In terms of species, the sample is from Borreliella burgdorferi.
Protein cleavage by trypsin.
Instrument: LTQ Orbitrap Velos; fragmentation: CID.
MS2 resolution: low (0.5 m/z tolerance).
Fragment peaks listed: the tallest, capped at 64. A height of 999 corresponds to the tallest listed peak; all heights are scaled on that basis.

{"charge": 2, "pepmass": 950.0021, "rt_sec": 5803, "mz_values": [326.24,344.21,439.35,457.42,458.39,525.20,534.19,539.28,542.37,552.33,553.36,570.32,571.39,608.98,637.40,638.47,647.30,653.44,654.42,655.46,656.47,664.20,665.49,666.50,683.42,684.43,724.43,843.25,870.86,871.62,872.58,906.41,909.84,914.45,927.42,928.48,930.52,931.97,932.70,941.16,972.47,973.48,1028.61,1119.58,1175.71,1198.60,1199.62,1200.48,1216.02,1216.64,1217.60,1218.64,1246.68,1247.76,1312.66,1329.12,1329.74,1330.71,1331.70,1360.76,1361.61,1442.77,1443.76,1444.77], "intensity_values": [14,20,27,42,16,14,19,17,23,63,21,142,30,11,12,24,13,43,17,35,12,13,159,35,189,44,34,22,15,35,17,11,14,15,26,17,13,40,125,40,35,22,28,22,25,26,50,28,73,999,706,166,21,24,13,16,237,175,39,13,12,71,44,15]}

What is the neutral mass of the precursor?
Multiplying (m/z − 1.00728) by 2 gives a neutral mass of 1897.990 Da.

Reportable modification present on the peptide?
Negative.

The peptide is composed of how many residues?
It contains 16 residues.

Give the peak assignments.
mz,ion
439.35,b4-H2O
457.42,b4
458.39,b4+i
542.37,a5
552.33,b5-H2O
553.36,b5-H2O+i
570.32,b5
571.39,b5+i
653.44,y5
654.42,y5+i
655.46,a6
665.49,b6-H2O or y11^2
683.42,b6
684.43,b6+i
724.43,y6
843.25,y14^2
871.62,y7
872.58,y7+i
927.42,b8
928.48,b8+i
941.16,precursor-H2O^2
972.47,y8
973.48,y8+i
1028.61,b9
1119.58,y9
1175.71,b10
1198.60,y10-H2O
1199.62,y10-NH3
1200.48,y10-NH3+i
1216.64,y10
1217.60,y10+i
1246.68,b11
1329.74,y11
1330.71,y11+i
1442.77,y12
1443.76,y12+i

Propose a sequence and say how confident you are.
LTEIILPFTFANSYNR
Match confidence: highly likely
Lower-ranked matches: LTEIIIPFTFANSYNR, less likely

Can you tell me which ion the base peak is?
The peak at m/z 1216.64 comes from y10, that is, the last 10 residues (PFTFANSYNR), charge 1+.

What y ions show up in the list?
y5, y6, y7, y8, y9, y10, y11, y12 and y14.

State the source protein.
Membrane protein P13 (p13, Q7BSC0), residues 127 to 142 (other genes whose proteins hold it: 4).

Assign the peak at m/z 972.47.
mz=972.47; ion=y8; description=the last 8 residues (TFANSYNR), charge 1+